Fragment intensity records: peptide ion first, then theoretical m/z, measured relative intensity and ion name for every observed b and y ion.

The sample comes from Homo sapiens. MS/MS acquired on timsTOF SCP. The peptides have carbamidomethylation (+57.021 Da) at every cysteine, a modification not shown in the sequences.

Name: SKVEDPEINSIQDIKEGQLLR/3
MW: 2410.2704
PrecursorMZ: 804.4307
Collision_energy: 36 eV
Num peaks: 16
358.208 807 y6++
449.729 442 b8++
478.798 756 y8++
559.272 621 b5
586.367 711 y5
656.325 218 b6
715.410 557 y6
785.368 653 b7
913.463 410 b16++
927.010 999 y16++
956.589 391 y8
1012.495 781 b9
1049.045 455 y18++
1071.616 327 y9
1098.579 519 y19++
1099.527 647 b10

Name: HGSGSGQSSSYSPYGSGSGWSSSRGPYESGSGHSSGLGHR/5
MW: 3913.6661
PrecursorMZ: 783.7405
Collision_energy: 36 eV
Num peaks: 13
349.646 999 b8++
436.678 542 b10++
561.726 699 b12++
611.253 492 b7
626.337 749 y6
698.285 414 b8
713.369 300 y7
720.295 357 b15++
785.317 64 b9
850.428 428 y8
872.349 407 b10
957.944 728 y19++
1035.413 714 b11

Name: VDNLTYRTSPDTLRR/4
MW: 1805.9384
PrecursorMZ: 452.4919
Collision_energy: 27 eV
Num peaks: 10
273.180 891 y4++
329.146 762 b3
331.220 352 y2
379.219 877 y6++
422.735 546 y7++
473.259 999 y8++
482.248 999 b8++
632.841 647 y10++
660.379 395 y5
683.365 791 y11++

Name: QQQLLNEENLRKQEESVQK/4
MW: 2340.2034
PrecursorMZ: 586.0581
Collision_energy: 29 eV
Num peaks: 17
257.124 812 b2
275.171 265 y2
385.183 365 b3
461.272 426 y4
498.267 595 b4
566.309 339 y9++
590.314 326 y5
611.351 187 b5
622.852 473 y10++
679.873 365 y11++
719.357 421 y6
725.394 148 b6
744.394 712 y12++
808.916 999 y13++
847.416 122 y7
865.937 830 y14++
922.479 473 y15++

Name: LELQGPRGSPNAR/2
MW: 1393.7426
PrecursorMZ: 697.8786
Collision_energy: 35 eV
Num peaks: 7
356.218 999 b3
457.252 842 y4
541.298 895 b5
544.284 504 y5
601.305 565 y6
794.452 182 b7
851.473 452 b8

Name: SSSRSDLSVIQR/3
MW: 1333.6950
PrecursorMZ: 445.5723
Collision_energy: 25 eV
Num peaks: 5
416.262 312 y3
515.330 861 y4
602.362 999 y5
620.263 849 b6
919.448 899 b9

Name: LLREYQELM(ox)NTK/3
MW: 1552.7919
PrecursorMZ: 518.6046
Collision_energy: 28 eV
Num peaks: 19
248.160 264 y2
311.665 293 y5++
362.203 228 y3
383.277 162 b3
402.224 406 b6++
466.745 415 b7++
509.239 356 y4
512.319 224 b4
523.287 224 b8++
622.323 999 y5
664.319 455 y10++
675.382 495 b5
704.350 300 b11++
720.861 930 y11++
751.365 366 y6
803.441 79 b6
879.424 178 y7
932.484 59 b7
1045.568 36 b8

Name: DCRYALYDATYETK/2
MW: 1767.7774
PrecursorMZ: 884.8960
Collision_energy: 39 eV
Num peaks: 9
540.266 594 y4
641.314 432 y5
712.351 351 y6
779.350 432 b6
827.378 999 y7
1057.441 668 b8
1128.478 567 b9
1337.626 338 y11
1521.631 446 b12

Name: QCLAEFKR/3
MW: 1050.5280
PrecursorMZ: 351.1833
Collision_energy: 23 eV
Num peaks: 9
303.214 685 y2
325.685 999 y5++
382.227 794 y6++
402.181 640 b3
450.282 749 y3
462.242 800 y7++
579.325 640 y4
650.362 819 y5
763.446 359 y6

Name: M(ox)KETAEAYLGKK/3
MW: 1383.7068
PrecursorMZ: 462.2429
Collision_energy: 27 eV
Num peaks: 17
276.138 398 b2
304.692 719 y5++
332.229 370 y3
353.657 204 b6++
389.176 242 b7++
405.180 870 b3
440.250 542 y8++
445.313 999 y4
506.228 628 b4
577.265 344 b5
608.377 854 y5
619.808 97 b11++
679.414 709 y6
706.308 569 b6
777.345 387 b7
808.456 301 y7
940.408 252 b8